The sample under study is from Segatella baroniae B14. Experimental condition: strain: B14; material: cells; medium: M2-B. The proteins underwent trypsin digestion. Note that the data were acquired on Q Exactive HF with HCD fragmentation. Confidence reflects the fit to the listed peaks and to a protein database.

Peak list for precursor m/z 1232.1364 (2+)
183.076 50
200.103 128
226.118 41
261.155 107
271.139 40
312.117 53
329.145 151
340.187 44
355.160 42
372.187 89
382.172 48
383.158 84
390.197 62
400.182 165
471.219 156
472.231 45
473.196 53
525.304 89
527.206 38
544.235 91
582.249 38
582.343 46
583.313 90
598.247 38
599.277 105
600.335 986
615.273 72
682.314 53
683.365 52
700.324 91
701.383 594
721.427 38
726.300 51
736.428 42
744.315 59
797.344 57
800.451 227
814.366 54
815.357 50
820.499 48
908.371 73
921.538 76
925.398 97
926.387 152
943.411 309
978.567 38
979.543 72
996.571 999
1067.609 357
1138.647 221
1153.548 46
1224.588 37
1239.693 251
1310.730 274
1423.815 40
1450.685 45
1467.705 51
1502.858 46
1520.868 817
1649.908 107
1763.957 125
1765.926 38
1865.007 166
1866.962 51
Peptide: AQEAAQTNEPIATAAPVVTPLENK (99%)
Formula: C106H175N29O38 | Theoretical neutral mass: 2462.2653 Da | Error: -2.9 ppm | Bonds covered: 19 of 23 | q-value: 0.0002 | Protein's organism: Segatella baroniae | Precursor neutral mass: 2462.258 Da
Identified fragments:
183.076: b2-NH3
200.103: b2
261.155: y2
271.139: internal AAQ
312.117: b3-NH3
329.145: b3
340.187: internal EPI
372.187: y3-H2O
382.172: b4-H2O
383.158: b4-NH3
390.197: y3
400.182: b4
471.219: b5
473.196: internal QTNE
525.304: internal PIATAA
582.249: b6-NH3
583.313: y5-NH3
599.277: b6
600.335: y5
682.314: b7-H2O
683.365: y6-H2O
700.324: b7
701.383: y6
797.344: b8-NH3
800.451: y7
814.366: b8
925.398: b9-H2O
926.387: b9-NH3
943.411: b9
978.567: y9-H2O
979.543: y9-NH3
996.571: y9
1067.609: y10
1138.647: y11
1153.548: b11
1224.588: b12
1239.693: y12
1310.730: y13
1423.815: y14
1450.685: b15-NH3
1467.705: b15
1502.858: y15-H2O
1520.868: y15
1649.908: y16
1763.957: y17
1865.007: y18